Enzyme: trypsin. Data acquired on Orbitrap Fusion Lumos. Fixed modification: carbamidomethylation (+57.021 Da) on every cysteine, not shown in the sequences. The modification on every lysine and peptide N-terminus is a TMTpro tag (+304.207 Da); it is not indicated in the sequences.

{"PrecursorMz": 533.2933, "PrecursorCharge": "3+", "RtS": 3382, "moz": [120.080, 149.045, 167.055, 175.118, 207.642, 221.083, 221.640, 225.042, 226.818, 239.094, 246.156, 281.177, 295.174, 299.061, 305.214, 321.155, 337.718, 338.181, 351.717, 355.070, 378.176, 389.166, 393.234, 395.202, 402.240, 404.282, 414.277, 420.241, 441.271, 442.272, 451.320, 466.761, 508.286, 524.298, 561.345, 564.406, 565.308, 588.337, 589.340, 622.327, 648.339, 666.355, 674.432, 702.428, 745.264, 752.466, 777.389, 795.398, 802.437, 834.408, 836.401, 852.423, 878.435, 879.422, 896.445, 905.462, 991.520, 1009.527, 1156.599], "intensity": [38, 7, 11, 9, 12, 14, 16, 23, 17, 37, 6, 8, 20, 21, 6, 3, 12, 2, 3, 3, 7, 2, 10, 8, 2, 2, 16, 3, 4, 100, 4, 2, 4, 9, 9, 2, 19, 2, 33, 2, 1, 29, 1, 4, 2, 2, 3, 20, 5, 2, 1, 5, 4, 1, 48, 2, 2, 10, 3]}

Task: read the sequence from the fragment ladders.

In neutral form, the 3+ precursor at m/z 533.2933 has a mass of 1596.858 Da.

y ions, from the C-terminus, starting at water plus a proton (19.018):
y1 175.118: +156.100 = R
y2 338.181: +163.063 = Y
y3 395.202: +57.021 = G
y4 508.286: +113.084 = L/I
y5 565.308: +57.022 = G
y6 666.355: +101.047 = T
y7 795.398: +129.043 = E
y8 896.445: +101.047 = T
y9 1009.527: +113.082 = L/I
y10 1156.599: +147.072 = F
Delta (MH+ - last y): 441.27 = H with the terminal +304.21

Beginning at a proton (1.007), read the b ions from the N-terminus:
b1 442.272: +441.265 = H with the terminal +304.21
b2 589.340: +147.068 = F
b3 702.428: +113.088 = L/I

The matched peptide reads HFITETGIGYR and has a calculated mass of 1596.858 Da. The mass differences alone cannot distinguish L from I.

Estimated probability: 0.99
Ions assigned: 175.12: y1 | 338.18: y2 | 395.20: y3 | 508.29: y4 | 565.31: y5 | 666.36: y6 | 795.40: y7 | 896.45: y8 | 1009.53: y9 | 1156.60: y10 | 442.27: b1 | 221.64: b1^2 | 589.34: b2 | 295.17: b2^2 | 702.43: b3 | 351.72: b3^2 | 402.24: b4^2 | 466.76: b5^2 | 321.16: y2-17 | 378.18: y3-17 | 648.34: y6-18 | 777.39: y7-18 | 878.44: y8-18 | 879.42: y8-17 | 991.52: y9-18 | 393.23: b4-18^2 | 414.28: a1 | 561.35: a2 | 674.43: a3 | 389.17: int(TETG) | 120.08: immonium F | 305.21: whole tag